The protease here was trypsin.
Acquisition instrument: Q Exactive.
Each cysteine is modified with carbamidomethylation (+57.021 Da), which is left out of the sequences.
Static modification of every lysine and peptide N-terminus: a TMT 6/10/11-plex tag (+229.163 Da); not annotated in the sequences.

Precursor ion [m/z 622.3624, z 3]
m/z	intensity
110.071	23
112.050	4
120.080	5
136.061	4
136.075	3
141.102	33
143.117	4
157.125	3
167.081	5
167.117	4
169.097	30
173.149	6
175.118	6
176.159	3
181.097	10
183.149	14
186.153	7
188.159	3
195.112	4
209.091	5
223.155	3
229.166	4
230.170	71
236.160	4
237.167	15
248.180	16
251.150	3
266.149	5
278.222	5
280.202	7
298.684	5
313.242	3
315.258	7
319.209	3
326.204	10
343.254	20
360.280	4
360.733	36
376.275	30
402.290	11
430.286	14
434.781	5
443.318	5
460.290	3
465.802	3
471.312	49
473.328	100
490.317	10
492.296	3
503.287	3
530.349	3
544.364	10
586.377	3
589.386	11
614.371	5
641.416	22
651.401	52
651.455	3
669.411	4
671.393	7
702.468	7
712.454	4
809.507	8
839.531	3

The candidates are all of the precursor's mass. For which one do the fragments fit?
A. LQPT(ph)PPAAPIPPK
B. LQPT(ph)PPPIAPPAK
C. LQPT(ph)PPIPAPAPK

Best fit: C

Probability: 99%
Marked peaks: 376.275 y1; 473.328 y2; 237.167 y2++; 544.364 y3; 641.416 y4; 712.454 y5; 809.507 y6; 343.254 b1; 471.312 b2; 651.401 b4-H3PO4; 315.258 a1; 443.318 a2; 141.102 internal PA-CO; 167.117 internal PP-CO; 169.097 internal PA; 195.112 internal PP; 266.149 internal PAP; 230.170 tag ion